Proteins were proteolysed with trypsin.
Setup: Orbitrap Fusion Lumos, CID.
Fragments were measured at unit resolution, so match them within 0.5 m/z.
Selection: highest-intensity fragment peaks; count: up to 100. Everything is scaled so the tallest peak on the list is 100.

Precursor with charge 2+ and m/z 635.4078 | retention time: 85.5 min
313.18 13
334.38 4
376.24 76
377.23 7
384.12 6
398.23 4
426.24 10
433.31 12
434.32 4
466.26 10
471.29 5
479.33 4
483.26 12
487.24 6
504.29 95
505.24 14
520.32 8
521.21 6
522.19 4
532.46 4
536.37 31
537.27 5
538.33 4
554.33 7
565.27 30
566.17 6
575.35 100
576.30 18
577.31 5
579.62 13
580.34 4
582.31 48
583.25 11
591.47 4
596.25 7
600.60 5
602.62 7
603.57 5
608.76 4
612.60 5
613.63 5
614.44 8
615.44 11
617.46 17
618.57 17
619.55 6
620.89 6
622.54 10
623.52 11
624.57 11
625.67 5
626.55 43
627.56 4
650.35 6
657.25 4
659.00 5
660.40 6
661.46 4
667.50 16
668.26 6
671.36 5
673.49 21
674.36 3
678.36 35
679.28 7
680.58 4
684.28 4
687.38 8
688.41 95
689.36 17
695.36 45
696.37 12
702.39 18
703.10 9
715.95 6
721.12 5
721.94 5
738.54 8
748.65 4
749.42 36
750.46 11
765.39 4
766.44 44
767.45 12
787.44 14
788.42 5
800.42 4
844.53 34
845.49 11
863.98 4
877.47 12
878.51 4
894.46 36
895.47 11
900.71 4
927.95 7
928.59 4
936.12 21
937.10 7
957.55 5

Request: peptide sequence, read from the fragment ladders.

The 2+ precursor ion, m/z 635.4078, has neutral mass 1268.801 Da.

Reading from the C-terminal end, the y series starts at water plus a proton (19.018):
y1 376.24: +357.22 = K(+229.16)
y2 504.29: +128.05 = Q
y3 575.35: +71.06 = A
y4 688.41: +113.06 = L/I
y5 787.44: +99.03 = V
y6 844.53: +57.09 = G
y7 957.55: +113.02 = L/I
Whole peptide (MH+) minus the last y ion: 312.26 = tentatively R + R

Take a proton (1.007) as the start and read the b series from the N-terminus:
b 313.18: +312.17 = tentatively R + R
b 426.24: +113.06 = L/I
b 483.26: +57.02 = G
b 582.31: +99.05 = V
b 695.36: +113.05 = L/I
b 766.44: +71.08 = A
b 894.46: +128.02 = Q
Difference between MH+ less water and the last b ion: 357.34 = K(+229.16)

So far the sequence reads [312.17]LGVLAQK(+229.16), with masses in place of the unread parts. I and L are not distinguished.

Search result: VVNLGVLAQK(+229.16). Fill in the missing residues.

VVN accounts for the 312.17 gap (calc. 312.180).
Total: 1268.802 Da calculated, 1268.801 Da from the precursor.

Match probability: 99%
Annotated peaks:
376.24 → y1
504.29 → y2
575.35 → y3
688.41 → y4
787.44 → y5
844.53 → y6
957.55 → y7
536.37 → y8 2+
313.18 → b3
426.24 → b4
483.26 → b5
582.31 → b6
695.36 → b7
766.44 → b8
894.46 → b9
487.24 → y2-NH3
671.36 → y4-NH3
466.26 → b5-NH3
565.27 → b6-NH3
678.36 → b7-NH3
749.42 → b8-NH3
877.47 → b9-NH3
398.23 → a4
626.55 → p-H2O 2+
377.23 → y1 iso1
505.24 → y2 iso1
566.17 → b6-NH3 iso1
576.30 → y3 iso1
583.25 → b6 iso1
679.28 → b7-NH3 iso1
689.36 → y4 iso1
696.37 → b7 iso1
750.46 → b8-NH3 iso1
767.45 → b8 iso1
788.42 → y5 iso1
845.49 → y6 iso1
878.51 → b9-NH3 iso1
895.47 → b9 iso1